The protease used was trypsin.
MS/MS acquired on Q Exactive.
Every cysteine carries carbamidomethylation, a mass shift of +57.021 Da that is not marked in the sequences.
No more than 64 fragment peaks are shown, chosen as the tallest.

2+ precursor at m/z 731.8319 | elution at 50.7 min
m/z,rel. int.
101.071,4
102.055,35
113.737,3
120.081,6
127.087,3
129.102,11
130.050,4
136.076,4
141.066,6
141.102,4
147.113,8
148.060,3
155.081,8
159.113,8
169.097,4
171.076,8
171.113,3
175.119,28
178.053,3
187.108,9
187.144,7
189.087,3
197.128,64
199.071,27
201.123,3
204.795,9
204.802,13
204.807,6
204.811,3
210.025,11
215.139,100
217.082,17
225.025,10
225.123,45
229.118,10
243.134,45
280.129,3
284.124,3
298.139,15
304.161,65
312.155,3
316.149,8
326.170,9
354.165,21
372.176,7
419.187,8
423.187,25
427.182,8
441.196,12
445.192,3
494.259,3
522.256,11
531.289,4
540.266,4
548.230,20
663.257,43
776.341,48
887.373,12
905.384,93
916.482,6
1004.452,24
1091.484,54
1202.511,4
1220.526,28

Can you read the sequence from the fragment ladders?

The neutral mass of the precursor (m/z 731.8319, 2+) is 1461.649 Da.

y series, reading in from the C-terminus, initial value water plus a proton (19.018):
y1 175.119: +156.101 = R
y2 304.161: +129.042 = E
y3 419.187: +115.026 = D
y4 548.230: +129.043 = E
y5 663.257: +115.027 = D
y6 776.341: +113.084 = L/I
y7 905.384: +129.043 = E
y8 1004.452: +99.068 = V
y9 1091.484: +87.032 = S
y10 1220.526: +129.042 = E
Going from the last y ion to the whole peptide (MH+): 242.13 = possibly E + L/I, or K + N (order not shown)

b fragments, read from the N-terminus, starting with one proton (1.007):
b2 243.134: +242.127 = possibly E + L/I, or K + N (order not shown)
b3 372.176: +129.042 = E

Partial sequence: [242.127]ESVELDEDER. Read L as L or I.

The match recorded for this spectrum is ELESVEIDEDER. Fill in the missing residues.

242.127 = EL (calculated 242.127)
The whole peptide comes to 1461.647 Da, against 1461.649 measured.

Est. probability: 99%
Fragment annotation: 175.119 y1 +R; 304.161 y2 +E; 419.187 y3 +D; 548.230 y4 +E; 663.257 y5 +D; 776.341 y6 +I; 905.384 y7 +E; 1004.452 y8 +V; 1091.484 y9 +S; 1220.526 y10 +E; 243.134 b2 +EL; 372.176 b3 +E; 887.373 y7-H2O; 1202.511 y10-H2O; 225.123 b2-H2O; 354.165 b3-H2O; 441.196 b4-H2O; 540.266 b5-H2O; 102.055 a1; 215.139 a2; 159.113 internal-SV-CO; 169.097 internal-SV-H2O; 187.108 internal-SV; 189.087 internal-ES-CO; 199.071 internal-ES-H2O; 201.123 internal-VE-CO; 217.082 internal-ES; 229.118 internal-VE; 298.139 internal-ESV-H2O; 316.149 internal-ESV; 445.192 internal-ESVE